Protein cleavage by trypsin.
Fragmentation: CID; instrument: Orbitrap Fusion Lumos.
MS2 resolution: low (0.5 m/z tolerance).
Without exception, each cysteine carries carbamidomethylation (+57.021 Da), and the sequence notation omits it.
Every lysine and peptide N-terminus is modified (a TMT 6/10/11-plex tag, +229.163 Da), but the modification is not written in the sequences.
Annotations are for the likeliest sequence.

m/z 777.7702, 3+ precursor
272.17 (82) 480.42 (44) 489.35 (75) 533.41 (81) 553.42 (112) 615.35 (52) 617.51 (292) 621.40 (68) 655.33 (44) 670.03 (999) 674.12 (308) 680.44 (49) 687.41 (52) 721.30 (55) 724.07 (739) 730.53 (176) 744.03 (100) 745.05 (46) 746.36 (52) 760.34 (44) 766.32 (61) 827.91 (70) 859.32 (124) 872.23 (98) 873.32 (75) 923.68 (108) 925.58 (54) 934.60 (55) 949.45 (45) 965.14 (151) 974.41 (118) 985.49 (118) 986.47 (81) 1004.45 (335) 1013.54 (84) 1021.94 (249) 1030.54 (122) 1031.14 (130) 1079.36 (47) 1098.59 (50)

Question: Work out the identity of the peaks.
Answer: y2 = 272.17, b6^2 = 489.35, b7^2 = 553.42, y5 = 615.35, b8^2 = 617.51, b9^2 = 674.12, b4 = 721.30, b10^2 = 730.53, y6 = 744.03, y6 iso1 = 745.05, b12^2 = 859.32, y7 = 872.23, b13^2 = 923.68, a6 = 949.45, b14-18^2 = 965.14, b14^2 = 974.41, y8 = 985.49, y8 iso1 = 986.47, b15-17^2 or b15-18^2 = 1021.94, b15^2 = 1030.54, y9 = 1098.59

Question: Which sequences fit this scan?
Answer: IHLQQQQQLLQEETLPR (confidence 99%)

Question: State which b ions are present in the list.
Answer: b4, b6, b7, b8, b9, b10, b12, b13, b14 and b15.

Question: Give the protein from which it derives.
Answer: LIM domain-containing protein 1 (LIMD1, A0A4X1TBM5), residues 55 to 71; the same sequence is also encoded elsewhere (other genes: 9).

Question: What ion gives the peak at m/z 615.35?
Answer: m/z 615.35 is y5: the last 5 residues (ETLPR), charge 1+.

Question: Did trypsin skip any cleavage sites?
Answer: None present.